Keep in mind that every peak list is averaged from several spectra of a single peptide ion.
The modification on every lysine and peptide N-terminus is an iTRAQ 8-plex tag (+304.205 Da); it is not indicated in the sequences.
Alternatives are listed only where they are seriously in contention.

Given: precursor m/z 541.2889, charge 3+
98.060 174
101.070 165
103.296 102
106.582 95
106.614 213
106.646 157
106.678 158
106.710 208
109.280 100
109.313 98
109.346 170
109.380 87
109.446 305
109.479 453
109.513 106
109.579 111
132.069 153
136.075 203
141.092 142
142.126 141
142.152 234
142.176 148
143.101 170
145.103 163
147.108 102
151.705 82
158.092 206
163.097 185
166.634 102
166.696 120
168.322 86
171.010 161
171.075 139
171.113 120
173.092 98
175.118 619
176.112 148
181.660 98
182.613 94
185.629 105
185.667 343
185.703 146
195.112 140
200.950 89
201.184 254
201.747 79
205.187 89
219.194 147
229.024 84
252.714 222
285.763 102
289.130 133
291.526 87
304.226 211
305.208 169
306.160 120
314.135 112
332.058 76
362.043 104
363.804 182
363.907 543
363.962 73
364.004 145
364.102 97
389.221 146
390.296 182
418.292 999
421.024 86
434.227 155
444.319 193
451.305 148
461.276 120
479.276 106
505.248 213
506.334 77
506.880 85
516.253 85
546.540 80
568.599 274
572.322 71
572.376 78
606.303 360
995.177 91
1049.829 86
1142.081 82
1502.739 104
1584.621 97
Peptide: LPTDDGLTAQMR
Posterior probability: 99%
Competing matches: none in contention
PTMs: only the fixed ones; Formula: C61[13C]7H116N19[15N]O23S; Calculated mass: 1620.8448 Da; Intensity explained: 24%; Order not shown by the fragments: P2-L7
Peak identities:
* 101.070 = imm(Q)
* 158.092 = y1-NH3
* 175.118 = y1
* 289.130 = y2-NH3
* 305.208 = intact tag
* 306.160 = y2
* 314.135 = internal-PTD
* 390.296 = a1
* 418.292 = b1
* 434.227 = y3
* 505.248 = y4
* 606.303 = y5

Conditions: The biological source of the sample is Arabidopsis thaliana. Acquired with HCD fragmentation.